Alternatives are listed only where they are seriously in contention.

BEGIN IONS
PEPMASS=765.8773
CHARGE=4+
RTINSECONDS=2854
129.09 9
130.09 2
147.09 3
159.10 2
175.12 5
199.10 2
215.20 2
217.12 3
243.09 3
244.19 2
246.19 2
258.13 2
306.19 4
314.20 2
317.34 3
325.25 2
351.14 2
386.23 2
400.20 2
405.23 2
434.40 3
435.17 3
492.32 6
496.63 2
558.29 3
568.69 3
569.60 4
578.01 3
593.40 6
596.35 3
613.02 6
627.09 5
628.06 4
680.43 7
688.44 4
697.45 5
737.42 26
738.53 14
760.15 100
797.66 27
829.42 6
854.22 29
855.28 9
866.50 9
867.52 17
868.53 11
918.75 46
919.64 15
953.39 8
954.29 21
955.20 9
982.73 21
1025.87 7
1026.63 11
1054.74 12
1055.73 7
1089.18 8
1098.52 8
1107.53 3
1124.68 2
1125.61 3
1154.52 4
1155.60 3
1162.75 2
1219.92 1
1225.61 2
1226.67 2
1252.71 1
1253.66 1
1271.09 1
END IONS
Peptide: SGQERPAPWRESLVLEAGSGSEGSTSVMR
Match probability: 0.99
Could also be: n/a
PTMs: none; Monoisotopic mass: 3059.4731 Da; Error: +2.3 ppm; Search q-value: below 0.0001; Taxon: Mus musculus; Residues the ladder does not order: S1-R5, P6-V14, S19-G20
Labelled peaks: y1 = 175.12; y2 = 306.19; y3 = 405.23; y4 = 492.32; y5 = 593.40; y6 = 680.43; y7 = 737.42; y8 = 866.50; y9 = 953.39; y12 = 1154.52; y12++ = 578.01; y13 = 1225.61; b5 = 558.29; b14++ = 797.66; b15++ = 854.22; b16++ = 918.75; b17++ = 954.29; b18++ = 982.73; b20++ = 1054.74; b22++ = 1162.75; b21-H2O++ = 1089.18; imm W = 159.10; y7 13C = 738.53; y12 13C = 1155.60

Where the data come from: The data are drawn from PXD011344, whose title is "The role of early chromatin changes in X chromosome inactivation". In terms of species, the sample is from Mus musculus. Digestion of the proteins employed trypsin. Note that the data were acquired on Orbitrap Fusion with HCD fragmentation. Fragment masses are of low resolution, good to about 0.5 m/z.